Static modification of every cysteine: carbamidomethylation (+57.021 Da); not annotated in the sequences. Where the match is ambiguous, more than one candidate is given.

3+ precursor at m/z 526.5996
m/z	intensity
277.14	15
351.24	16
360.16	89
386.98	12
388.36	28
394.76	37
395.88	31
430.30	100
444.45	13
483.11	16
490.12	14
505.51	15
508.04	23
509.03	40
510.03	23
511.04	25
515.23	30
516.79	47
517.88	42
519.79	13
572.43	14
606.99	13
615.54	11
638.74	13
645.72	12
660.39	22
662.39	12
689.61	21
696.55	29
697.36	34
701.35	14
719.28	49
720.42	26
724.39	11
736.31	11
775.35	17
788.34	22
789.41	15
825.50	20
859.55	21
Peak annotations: 719.28: y6, 360.16: y6++, 511.04: y9++, 689.61: y12++, 788.34: b7, 394.76: b7++, 859.55: b8, 430.30: b8++, 701.35: y6-H2O, 720.42: y6 isotope
Best hit: ISM(+15.99)PIMVAPTAM(+15.99)QR
ID confidence: likely, 75%
Could also be: ISMPIM(+15.99)VAPTAM(+15.99)QR (unlikely, 15%)
Positional isomers that this scan does not fully resolve.

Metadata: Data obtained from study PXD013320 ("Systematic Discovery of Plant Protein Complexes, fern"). Sample source (organism): Ceratopteris richardii. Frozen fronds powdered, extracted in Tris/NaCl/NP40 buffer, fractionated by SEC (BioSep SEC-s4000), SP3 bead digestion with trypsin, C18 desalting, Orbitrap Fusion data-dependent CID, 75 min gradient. The digest was prepared with trypsin. MS/MS acquired on Orbitrap Fusion. MS2 resolution: low (0.5 m/z tolerance).